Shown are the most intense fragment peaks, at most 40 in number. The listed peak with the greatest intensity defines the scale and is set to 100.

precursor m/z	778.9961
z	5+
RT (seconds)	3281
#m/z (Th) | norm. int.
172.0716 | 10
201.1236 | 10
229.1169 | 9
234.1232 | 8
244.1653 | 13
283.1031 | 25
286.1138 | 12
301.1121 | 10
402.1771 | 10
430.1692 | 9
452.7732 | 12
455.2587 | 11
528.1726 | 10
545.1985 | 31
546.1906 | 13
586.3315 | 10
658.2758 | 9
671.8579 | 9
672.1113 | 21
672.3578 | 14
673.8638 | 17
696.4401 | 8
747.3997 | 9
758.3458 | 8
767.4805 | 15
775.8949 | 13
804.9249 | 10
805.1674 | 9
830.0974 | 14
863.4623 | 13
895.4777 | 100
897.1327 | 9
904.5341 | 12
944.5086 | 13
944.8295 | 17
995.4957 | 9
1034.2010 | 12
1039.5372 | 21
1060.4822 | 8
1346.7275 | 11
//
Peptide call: EGNFDLVGNNFPVFFIRDGMKFPDMVHALKPNPK
Probability correct: 0.90
Not ruled out: -
Modified residues: none
Backbone bonds with an ion: 12 of 33
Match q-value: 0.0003
Neutral mass: 3889.944 Da
Peak labels: 244.1653 -> y2 +PK, 455.2587 -> y4 +PN, 696.4401 -> y6 +LK, 767.4805 -> y7 +A, 904.5341 -> y8 +H, 452.7732 -> y8(2+), 1346.7275 -> y12, 673.8638 -> y12(2+), 747.3997 -> y13(2+) +F, 830.0974 -> y21(3+), 895.4777 -> y23(3+) +PV, 944.5086 -> y24(3+) +F, 1039.5372 -> y27(3+) +GNN, 301.1121 -> b3 +EGN, 1060.4822 -> b10, 283.1031 -> b3-H2O, 430.1692 -> b4-H2O, 545.1985 -> b5-H2O, 546.1906 -> b5-NH3, 658.2758 -> b6-H2O, 758.3458 -> b7-NH3, 172.0716 -> internal-GN, 201.1236 -> internal-DL-CO, 229.1169 -> internal-DL, 286.1138 -> internal-GNN

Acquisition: Biological source: Nicotiana benthamiana. The sample: material: leaf; treatment: vehicle (DMSO). Proteolytic enzyme: trypsin. Fragment spectra were generated by HCD and measured on Q Exactive.